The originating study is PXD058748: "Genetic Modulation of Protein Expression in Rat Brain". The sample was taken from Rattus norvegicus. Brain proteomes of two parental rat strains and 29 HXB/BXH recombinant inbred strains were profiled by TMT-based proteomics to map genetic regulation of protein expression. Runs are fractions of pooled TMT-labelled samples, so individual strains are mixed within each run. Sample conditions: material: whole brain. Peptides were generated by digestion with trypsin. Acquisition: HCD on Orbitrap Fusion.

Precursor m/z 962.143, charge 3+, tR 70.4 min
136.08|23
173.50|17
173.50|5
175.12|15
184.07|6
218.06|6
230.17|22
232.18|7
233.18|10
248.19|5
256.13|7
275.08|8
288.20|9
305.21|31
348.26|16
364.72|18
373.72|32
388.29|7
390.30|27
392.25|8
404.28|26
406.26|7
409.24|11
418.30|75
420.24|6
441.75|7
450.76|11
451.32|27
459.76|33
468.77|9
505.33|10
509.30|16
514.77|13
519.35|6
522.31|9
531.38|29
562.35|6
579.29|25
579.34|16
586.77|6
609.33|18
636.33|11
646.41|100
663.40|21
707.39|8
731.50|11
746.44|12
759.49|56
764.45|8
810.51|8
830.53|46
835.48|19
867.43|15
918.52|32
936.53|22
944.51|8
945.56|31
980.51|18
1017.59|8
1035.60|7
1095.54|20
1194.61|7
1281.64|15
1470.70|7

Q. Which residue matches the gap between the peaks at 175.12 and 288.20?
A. Difference 113.08, in line with leucine or isoleucine (L/I) (residue mass 113.08).

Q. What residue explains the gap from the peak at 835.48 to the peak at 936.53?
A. Taking the difference yields 101.05, in agreement with threonine (T), residue mass 101.05.

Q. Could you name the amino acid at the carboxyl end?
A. Arginine, R.

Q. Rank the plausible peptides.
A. [+304.2071]-VTGTTATVYGC[+57.0215]GMSVDLC[+57.0215]QGPHLR
Match probability: 99%
Lower-ranked matches: none close

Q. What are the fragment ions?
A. Y immonium (136.08), y1 (175.12), int(GC[+57.0215]G) (275.08), y2 (288.20), whole tag (305.21), b1 (404.28), b2 (505.33), y4 (522.31), b3 (562.35), y5 (579.34), b4 (663.40), y6 (707.39), b5-H2O (746.44), b5 (764.45), b6 (835.48), y7 (867.43), b7-H2O (918.52), b7 (936.53), y8 (980.51), b8-H2O (1017.59), b8 (1035.60), y9 (1095.54), y10 (1194.61), y11 (1281.64)

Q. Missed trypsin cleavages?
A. None were missed.

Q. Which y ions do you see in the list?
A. y1, y2, y4, y5, y6, y7, y8, y9, y10 and y11.

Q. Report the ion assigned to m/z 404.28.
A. The peak at m/z 404.28 comes from b1, that is, the first residue (V), charge 1+.

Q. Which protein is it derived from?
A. Threonine--tRNA ligase, mitochondrial (Tars2, Q68FW7), residues 228 to 251.